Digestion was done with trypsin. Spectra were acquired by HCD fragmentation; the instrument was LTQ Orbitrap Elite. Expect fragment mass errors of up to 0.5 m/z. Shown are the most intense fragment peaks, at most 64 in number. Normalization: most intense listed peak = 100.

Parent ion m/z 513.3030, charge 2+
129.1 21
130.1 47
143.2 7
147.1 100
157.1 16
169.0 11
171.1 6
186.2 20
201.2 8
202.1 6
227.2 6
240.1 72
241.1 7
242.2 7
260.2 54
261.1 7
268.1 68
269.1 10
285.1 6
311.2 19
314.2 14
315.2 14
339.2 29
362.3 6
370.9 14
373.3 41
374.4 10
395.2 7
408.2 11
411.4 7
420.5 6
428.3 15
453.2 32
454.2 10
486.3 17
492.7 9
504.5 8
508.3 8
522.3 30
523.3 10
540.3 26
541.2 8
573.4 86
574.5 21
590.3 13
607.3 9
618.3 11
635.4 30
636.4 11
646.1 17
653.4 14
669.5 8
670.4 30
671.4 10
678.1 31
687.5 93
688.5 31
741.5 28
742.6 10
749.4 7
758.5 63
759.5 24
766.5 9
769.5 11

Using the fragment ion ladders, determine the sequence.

Converting the precursor at m/z 513.3030 (2+) to neutral mass gives 1024.591 Da.

From a start of water plus a proton (19.018), the y ions read from the C-terminal end:
y1 147.1: +128.1 = K/Q
y2 260.2: +113.1 = L/I
y3 373.3: +113.1 = L/I
y4 486.3: +113.0 = L/I
y5 573.4: +87.1 = S
y6 687.5: +114.1 = N
y7 758.5: +71.0 = A
The gap from the last y ion to the whole peptide (MH+) is 267.1, which corresponds to a gap, left open

b ladder as read from the N-terminus, with a proton (1.007) as the base:
b2 169.0: +168.0 = a gap, perhaps A + P
b3 268.1: +99.1 = V
b4 339.2: +71.1 = A
b5 453.2: +114.0 = N
b6 540.3: +87.1 = S
b7 653.4: +113.1 = L/I
b8 766.5: +113.1 = L/I
The gap from the last b ion to the whole peptide (MH+, less water) is 241.1, which corresponds to a gap, perhaps K/Q + L/I

Sequence with mass gaps: [gap 168.0]VANSLLL(K/Q). L = Leu or Ile.

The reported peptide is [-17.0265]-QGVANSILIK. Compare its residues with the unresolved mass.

- [-17.0265]-QG: calculated 168.053, observed 168.0
Calculated mass 1024.592 Da; observed 1024.591 Da.

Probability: 0.99
Peak labels: y1-H2O 129.1, y1 147.1, b2 169.0, a3 240.1, y2 260.2, b3 268.1, a4 311.2, b4 339.2, y3 373.3, y3+i 374.4, b5 453.2, b5+i 454.2, y4 486.3, p-H2O²⁺ 504.5, b6-H2O 522.3, b6 540.3, b6+i 541.2, y5 573.4, y5+i 574.5, b7-H2O 635.4, b7 653.4, y6-H2O 669.5, y6 687.5, y6+i 688.5, b8-NH3 749.4, y7 758.5, y7+i 759.5, b8 766.5